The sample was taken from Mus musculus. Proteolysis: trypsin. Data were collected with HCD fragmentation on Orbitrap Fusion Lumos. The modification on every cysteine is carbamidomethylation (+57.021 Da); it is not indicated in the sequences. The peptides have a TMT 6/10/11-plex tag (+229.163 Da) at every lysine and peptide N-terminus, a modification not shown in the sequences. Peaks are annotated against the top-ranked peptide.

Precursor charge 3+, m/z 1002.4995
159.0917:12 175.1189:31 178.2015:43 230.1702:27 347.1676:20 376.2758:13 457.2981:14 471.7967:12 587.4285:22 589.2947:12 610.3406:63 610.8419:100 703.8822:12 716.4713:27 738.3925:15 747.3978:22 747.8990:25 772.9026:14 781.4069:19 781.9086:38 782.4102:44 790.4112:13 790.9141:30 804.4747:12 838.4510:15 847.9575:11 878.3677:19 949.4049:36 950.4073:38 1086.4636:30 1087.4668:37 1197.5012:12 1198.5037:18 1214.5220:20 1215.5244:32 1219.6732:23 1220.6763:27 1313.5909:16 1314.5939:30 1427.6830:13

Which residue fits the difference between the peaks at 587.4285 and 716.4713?
Observed 129.0428, residue mass 129.0426, matched to glutamate (E).

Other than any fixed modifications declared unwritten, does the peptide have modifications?
The answer is no.

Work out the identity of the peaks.
- 175.1189: y_1
- 347.1676: y_3
- 589.2947: y_5
- 878.3677: y_7
- 949.4049: y_8
- 1086.4636: y_9
- 1214.5220: y_10
- 1313.5909: y_11
- 587.4285: b_1
- 716.4713: b_2
- 1219.6732: b_7
- 610.3406: b_7 2+
- 790.4112: b_10 2+
- 1197.5012: y_10-NH3
- 781.4069: b_10-H2O 2+
- 159.0917: immonium W
- 230.1702: intact tag
- 950.4073: y_8 isotope
- 1087.4668: y_9 isotope
- 1198.5037: y_10-NH3 isotope
- 1220.6763: b_7 isotope

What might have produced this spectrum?
KEPGAYDWSSIVQHACELEGDR (0.99)